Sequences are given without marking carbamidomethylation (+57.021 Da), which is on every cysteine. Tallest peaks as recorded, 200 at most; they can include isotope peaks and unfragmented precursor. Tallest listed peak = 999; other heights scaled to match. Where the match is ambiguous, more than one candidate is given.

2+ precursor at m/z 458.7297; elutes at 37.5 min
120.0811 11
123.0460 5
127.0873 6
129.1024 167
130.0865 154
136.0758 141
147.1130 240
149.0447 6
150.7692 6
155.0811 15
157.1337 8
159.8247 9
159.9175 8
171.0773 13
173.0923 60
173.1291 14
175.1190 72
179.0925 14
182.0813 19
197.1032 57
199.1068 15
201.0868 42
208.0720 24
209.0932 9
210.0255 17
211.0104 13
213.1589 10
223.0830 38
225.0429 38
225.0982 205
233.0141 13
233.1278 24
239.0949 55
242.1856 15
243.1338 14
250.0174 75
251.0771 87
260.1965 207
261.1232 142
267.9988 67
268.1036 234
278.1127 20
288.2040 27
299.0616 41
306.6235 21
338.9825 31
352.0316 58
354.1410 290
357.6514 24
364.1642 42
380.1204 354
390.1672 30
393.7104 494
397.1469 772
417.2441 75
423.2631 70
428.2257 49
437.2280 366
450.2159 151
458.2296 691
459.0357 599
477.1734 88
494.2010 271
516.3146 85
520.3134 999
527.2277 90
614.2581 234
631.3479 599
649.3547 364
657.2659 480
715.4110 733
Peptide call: [Carbamyl]-SHEPYLK - 90%
Mods: carbamylation on the N-terminus
Formula: C41H61N11O13
Calculated mass: 915.4450 Da
Mass error: -0.2 ppm
Intensity explained: 54%
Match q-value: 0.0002
Protein match: Hormone-sensitive lipase (LIPE, Q05469)
Residues: 662-668
Protein's organism: Homo sapiens
Residues the ladder does not order: none
Assigned peaks: 147.1130 -> y1, 260.1965 -> y2, 423.2631 -> y3, 520.3134 -> y4, 649.3547 -> y5, 393.7104 -> y6++, 268.1036 -> b2, 397.1469 -> b3, 494.2010 -> b4, 657.2659 -> b5, 129.1024 -> y1-H2O, 130.0865 -> y1-NH3, 242.1856 -> y2-H2O, 631.3479 -> y5-H2O, 450.2159 -> parent-NH3++, 233.1278 -> internal PY-CO, 261.1232 -> internal PY, 364.1642 -> internal HEP, 390.1672 -> internal EPY, 527.2277 -> internal HEPY, 136.0758 -> Y immonium

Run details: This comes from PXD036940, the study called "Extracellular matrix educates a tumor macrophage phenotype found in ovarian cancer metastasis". The sample under study is from Homo sapiens. Recorded for this sample: clinical group: ovarian cancer metastasis; extract: ECM enrichment, urea solubilization, trypsin digest. Protein cleavage by trypsin. MS instrument: Q Exactive.